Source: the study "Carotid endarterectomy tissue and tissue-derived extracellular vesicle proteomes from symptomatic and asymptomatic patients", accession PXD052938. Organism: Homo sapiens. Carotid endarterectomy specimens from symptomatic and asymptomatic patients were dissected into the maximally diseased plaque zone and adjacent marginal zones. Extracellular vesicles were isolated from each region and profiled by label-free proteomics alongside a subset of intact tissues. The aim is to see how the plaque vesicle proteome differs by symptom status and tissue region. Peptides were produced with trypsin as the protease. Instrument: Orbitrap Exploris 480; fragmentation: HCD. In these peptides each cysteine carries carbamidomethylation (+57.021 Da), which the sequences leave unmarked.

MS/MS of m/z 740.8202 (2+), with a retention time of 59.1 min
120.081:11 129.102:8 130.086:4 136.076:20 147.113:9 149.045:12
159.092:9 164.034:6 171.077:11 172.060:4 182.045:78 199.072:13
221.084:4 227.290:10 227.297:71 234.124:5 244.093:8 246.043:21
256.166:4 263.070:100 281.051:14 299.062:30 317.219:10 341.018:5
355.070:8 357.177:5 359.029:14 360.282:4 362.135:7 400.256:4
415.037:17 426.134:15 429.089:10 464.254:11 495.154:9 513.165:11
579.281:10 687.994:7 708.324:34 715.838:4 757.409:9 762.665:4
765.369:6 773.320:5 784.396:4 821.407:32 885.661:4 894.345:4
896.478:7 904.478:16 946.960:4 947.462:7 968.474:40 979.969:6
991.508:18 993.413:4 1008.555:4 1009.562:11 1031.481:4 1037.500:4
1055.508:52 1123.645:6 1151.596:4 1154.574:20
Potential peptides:
  DM[+15.9949]YSFLEDM[+15.9949]GLK, 99%
Mods: oxidation on M2 and oxidation on M9 | Theoretical neutral mass: 1479.6262 Da | Precursor mass error: -0.2 ppm | Backbone bonds with an ion: 9 of 11 | Protein: Alpha-2-macroglobulin (A2M, P01023) | Species: Homo sapiens | Measured neutral mass: 1479.626 Da | Order not fixed by the main ion series: D1-M2, G10-L11
Identified fragments: imm. F = 120.081, y1-H2O = 129.102, y1-NH3 = 130.086, imm. Y = 136.076, y1 = 147.113, b2-CH4SO = 199.072, b2 = 263.070, y3 = 317.219, b3-CH4SO = 362.135, y4-CH4SO = 400.256, b3 = 426.134, y4 = 464.254, b4-H2O = 495.154, b4 = 513.165, y5 = 579.281, y6 = 708.324, y7-CH4SO = 757.409, b6 = 773.320, y7 = 821.407, y8-CH4SO = 904.478, y8 = 968.474, y9-CH4SO = 991.508, y9-H2O = 1037.500, y9 = 1055.508, y10-CH4SO = 1154.574